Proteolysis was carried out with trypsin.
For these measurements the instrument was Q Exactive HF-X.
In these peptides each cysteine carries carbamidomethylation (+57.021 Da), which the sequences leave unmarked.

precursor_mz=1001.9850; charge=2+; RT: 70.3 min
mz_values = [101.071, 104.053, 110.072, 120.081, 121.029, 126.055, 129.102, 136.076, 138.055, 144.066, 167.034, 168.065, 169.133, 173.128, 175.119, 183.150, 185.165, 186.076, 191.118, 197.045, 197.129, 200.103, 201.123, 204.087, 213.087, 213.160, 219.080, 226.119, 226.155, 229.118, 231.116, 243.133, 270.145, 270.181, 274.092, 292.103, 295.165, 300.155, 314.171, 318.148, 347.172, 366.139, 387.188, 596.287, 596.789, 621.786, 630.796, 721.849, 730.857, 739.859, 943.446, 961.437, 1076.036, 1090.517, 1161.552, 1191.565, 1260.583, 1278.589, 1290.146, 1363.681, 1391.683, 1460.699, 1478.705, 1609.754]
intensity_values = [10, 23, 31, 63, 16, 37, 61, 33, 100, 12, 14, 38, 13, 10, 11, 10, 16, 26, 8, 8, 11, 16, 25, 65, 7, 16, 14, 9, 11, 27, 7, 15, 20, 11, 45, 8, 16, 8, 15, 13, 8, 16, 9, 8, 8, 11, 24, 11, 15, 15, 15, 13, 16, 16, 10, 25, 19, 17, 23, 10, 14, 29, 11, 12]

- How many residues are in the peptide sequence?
  A total of 18 residues.

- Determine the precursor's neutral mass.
  2001.955 Da, where the mass equals 2 times (m/z − 1.00728).

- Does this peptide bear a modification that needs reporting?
  No, nothing to report.

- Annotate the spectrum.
  295.165 -> y2; 229.118 -> b2; 300.155 -> b3; 387.188 -> b4; 943.446 -> b9; 1090.517 -> b10; 1191.565 -> b11; 596.287 -> b11++; 1278.589 -> b12; 1391.683 -> b13; 1478.705 -> b14; 739.859 -> b14++; 1609.754 -> b15; 1260.583 -> b12-H2O; 630.796 -> b12-H2O++; 1460.699 -> b14-H2O; 730.857 -> b14-H2O++; 201.123 -> a2; 1363.681 -> a13; 318.148 -> internal SMV; 104.053 -> immonium M; 120.081 -> immonium F; 136.076 -> immonium Y; 596.789 -> b11++ isotope

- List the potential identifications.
  DLASLGRDDFTSLSMVLY, 90%

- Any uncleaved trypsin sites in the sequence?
  Count: 1. Location: after R7.

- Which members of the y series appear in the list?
  y2.

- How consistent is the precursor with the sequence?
  The calculated m/z equals 1001.9931; accordingly, the error equals -8.1 ppm.